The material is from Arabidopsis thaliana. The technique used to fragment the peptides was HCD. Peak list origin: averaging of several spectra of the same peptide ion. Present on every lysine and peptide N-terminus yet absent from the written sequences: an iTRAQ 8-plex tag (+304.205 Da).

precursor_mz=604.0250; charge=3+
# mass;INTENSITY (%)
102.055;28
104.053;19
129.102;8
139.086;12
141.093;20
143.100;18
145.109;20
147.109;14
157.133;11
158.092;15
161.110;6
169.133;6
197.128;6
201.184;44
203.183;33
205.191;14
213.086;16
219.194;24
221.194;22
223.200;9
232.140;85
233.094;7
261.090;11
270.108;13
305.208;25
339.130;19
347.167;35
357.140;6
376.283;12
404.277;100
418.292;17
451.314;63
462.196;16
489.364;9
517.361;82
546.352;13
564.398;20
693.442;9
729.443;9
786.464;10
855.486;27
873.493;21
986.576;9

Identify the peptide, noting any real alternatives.
#1 VLPDGSLMEIK, near certain, 99%

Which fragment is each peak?
451.314: y1; 564.398: y2; 693.442: y3; 404.277: b1; 517.361: b2; 729.443: b4; 786.464: b5; 873.493: b6; 986.576: b7; 855.486: b6-H2O; 376.283: a1; 489.364: a2; 213.086: int. PD; 233.094: int. ME-CO; 261.090: int. ME; 270.108: int. PDG; 357.140: int. PDGS; 102.055: imm E; 104.053: imm M; 305.208: whole tag

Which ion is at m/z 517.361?
The peak at m/z 517.361 is assigned to b2, which represents the first 2 residues (VL), charge 1+.

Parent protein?
Enoyl-[acyl-carrier-protein] reductase [NADH], chloroplastic (MOD1, Q9SLA8), residues 149 to 159.

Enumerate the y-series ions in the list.
y1, y2 and y3.